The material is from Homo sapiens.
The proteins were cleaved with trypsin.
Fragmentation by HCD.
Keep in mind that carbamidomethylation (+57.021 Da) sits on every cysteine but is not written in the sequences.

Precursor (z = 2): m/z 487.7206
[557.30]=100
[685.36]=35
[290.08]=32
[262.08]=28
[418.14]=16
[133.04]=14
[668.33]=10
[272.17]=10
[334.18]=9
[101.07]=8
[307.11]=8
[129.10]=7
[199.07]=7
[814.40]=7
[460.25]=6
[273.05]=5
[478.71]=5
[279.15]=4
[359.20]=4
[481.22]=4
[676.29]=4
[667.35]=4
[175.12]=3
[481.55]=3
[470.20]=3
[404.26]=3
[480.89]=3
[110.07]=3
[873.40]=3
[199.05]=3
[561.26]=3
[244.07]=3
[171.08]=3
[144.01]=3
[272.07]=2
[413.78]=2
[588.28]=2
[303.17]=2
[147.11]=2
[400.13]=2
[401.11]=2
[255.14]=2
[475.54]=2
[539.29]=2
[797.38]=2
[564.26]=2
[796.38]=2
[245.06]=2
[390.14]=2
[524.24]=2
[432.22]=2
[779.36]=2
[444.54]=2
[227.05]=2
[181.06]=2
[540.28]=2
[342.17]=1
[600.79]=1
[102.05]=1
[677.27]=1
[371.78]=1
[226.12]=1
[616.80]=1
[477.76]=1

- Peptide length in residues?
  It contains 8 residues.

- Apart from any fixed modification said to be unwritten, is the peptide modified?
  Modifications to report: none.

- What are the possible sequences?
  CEQPTSPR, probability 99%

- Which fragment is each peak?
  175.12  y1
272.17  y2
359.20  y3
460.25  y4
557.30  y5
279.15  y5++
685.36  y6
814.40  y7
290.08  b2
418.14  b3
255.14  y2-NH3
342.17  y3-NH3
539.29  y5-H2O
540.28  y5-NH3
667.35  y6-H2O
668.33  y6-NH3
334.18  y6-H2O++
797.38  y7-NH3
272.07  b2-H2O
400.13  b3-H2O
401.11  b3-NH3
133.04  a1
262.08  a2
390.14  a3
478.71  precursor-H2O++
226.12  QP internal
101.07  Q immonium
102.05  E immonium

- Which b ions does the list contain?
  b2 and b3.

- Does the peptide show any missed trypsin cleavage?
  Missed sites: 0.

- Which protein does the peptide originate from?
  Alpha-2-macroglobulin-like protein 1 (A2ML1, A8K2U0), residues 1338 to 1345.